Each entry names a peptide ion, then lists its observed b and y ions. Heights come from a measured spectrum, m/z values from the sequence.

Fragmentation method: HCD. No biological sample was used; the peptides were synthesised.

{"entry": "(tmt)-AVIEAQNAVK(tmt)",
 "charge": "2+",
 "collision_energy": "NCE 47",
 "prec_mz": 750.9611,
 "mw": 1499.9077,
 "moz": [301.207,376.276,400.276,475.344,513.360,546.381,642.402,660.424,713.440,788.483,841.498,859.520,955.541,988.562,1026.578],
 "ab": [100,35,75,12,26,7,31,5,10,1,7,2,5,1,1],
 "assignment": ["b1","y1","b2","y2","b3","y3","b4","y4","b5","y5","b6","y6","b7","y7","b8"]}

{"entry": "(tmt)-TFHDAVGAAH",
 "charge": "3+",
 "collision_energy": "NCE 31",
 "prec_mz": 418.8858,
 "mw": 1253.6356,
 "moz": [156.077,227.114,298.151,308.176,331.218,355.172,365.690,389.186,401.208,450.742,454.241,478.286,479.253,514.772,525.278,550.290,615.345,640.305,730.372,801.409],
 "ab": [69,18,4,26,13,19,100,2,45,6,9,57,16,5,7,1,4,7,3,2],
 "assignment": ["y1","y2","y3","b3 2+","b1","y4","b4 2+","y8 2+","b5 2+","b6 2+","y5","b2","b7 2+","b8 2+","y6","b9 2+","b3","y7","b4","b5"]}

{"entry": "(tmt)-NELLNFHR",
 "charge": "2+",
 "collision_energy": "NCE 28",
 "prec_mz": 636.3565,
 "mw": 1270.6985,
 "moz": [175.119,312.178,344.213,459.246,473.256,549.301,573.289,586.340,686.373,699.424,799.457,813.467,928.500,960.535,1097.594],
 "ab": [100,12,17,6,41,12,10,38,11,32,26,76,15,51,32],
 "assignment": ["y1","y2","b1","y3","b2","b7 2+","y4","b3","y5","b4","y6","b5","y7","b6","b7"]}

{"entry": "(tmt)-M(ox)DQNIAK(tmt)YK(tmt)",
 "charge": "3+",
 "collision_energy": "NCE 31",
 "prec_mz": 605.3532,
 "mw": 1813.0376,
 "moz": [376.276,377.206,448.802,484.321,492.233,539.339,540.863,597.884,620.291,638.360,661.913,719.427,734.334,847.418,896.597,918.455,967.634,1438.776],
 "ab": [27,11,16,32,30,32,13,15,3,19,100,48,14,5,11,4,16,5],
 "assignment": ["y1","b1","y3 2+","y4 2+","b2","y2","y5 2+","y6 2+","b3","b7 2+","y7 2+","y8 2+","b4","b5","y3","b6","y4","b8"]}

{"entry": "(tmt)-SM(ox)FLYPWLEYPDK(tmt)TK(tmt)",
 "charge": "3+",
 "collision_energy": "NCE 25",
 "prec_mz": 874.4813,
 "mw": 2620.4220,
 "moz": [317.202,376.276,417.794,464.238,477.323,523.834,605.366,669.887,724.390,726.429,867.995,887.453,949.527,1006.069,1046.661,1073.060,1079.603,1170.586,1209.724,1283.670,1338.767,1412.712,1575.776,1787.855],
 "ab": [7,10,100,7,9,52,79,15,17,8,59,75,21,7,71,12,13,9,16,9,12,33,13,15],
 "assignment": ["b1","y1","y3 2+","b2","y2","y5 2+","y6 2+","y7 2+","b4","y8 2+","y10 2+","b5","y11 2+","y12 2+","y5","b13 2+","y13 2+","b7","y6","b8","y7","b9","b10","b12"]}

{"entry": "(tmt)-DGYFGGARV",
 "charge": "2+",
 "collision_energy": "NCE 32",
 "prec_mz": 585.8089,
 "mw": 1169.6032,
 "moz": [118.086,274.187,345.197,402.219,459.267,527.269,565.282,606.336,712.350,769.372,826.421,897.430],
 "ab": [7,5,72,11,11,100,45,13,24,20,68,22],
 "assignment": ["y1","y2","b1","b2","y5","b8 2+","b3","y6","b4","b5","y8","b7"]}